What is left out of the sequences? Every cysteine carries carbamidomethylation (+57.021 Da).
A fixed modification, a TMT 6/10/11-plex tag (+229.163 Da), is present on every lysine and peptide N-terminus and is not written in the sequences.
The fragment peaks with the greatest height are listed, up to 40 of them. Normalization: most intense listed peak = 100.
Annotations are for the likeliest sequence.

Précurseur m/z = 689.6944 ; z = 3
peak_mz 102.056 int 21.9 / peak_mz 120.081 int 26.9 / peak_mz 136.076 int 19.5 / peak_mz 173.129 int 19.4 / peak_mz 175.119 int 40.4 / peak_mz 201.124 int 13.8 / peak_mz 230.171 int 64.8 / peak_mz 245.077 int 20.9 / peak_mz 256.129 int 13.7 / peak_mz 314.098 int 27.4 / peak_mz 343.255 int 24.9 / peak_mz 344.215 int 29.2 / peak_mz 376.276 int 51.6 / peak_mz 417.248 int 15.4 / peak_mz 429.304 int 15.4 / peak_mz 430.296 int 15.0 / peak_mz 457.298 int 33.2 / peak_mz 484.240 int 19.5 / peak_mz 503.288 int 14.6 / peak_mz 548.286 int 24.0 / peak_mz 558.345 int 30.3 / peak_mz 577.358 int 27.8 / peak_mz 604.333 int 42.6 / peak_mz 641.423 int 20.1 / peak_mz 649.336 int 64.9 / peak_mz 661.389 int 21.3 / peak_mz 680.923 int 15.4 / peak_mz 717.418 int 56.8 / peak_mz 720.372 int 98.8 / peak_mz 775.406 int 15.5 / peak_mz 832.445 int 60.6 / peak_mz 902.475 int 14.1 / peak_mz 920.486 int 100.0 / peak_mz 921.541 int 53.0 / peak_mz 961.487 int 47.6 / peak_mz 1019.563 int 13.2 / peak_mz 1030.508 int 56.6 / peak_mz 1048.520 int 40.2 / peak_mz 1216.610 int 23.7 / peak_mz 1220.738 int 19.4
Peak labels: [(175.119, "y1 +R"), (417.248, "y3 +IE"), (548.286, "y4 +M"), (649.336, "y5 +T"), (720.372, "y6 +A"), (920.486, "y8 +SL"), (1019.563, "y9 +V"), (343.255, "b1 +L"), (503.288, "b2 +C"), (604.333, "b3 +T"), (717.418, "b4 +L"), (832.445, "b5 +D"), (961.487, "b6 +E"), (1048.520, "b7 +S"), (902.475, "y8-H2O"), (1030.508, "b7-H2O"), (1216.610, "b9-H2O"), (173.129, "internal-SL-CO"), (201.124, "internal-SL"), (245.077, "internal-DE"), (102.056, "immonium E"), (230.171, "intact tag")]
Suggested sequence: LCTLDESVSLATMIER (confidence 99%)
Modified residues: only the fixed ones | Calculated mass: 2066.0591 Da | Error: +1.1 ppm | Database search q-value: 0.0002 | Protein: NIF3-like protein 1 (Nif3l1, Q4V7D6) | Species: Rattus norvegicus | Residues the ladder does not order: S9-L10, I14-E15

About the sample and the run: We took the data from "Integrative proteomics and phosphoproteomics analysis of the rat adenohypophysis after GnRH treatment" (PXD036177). The sample is from Rattus norvegicus. Sample details: material: adenohypophysis; multiplexed conditions: negative control and GnRH (gonadorelin) treated. The sample was digested using trypsin. The spectra come from Q Exactive HF, and fragmentation was by HCD.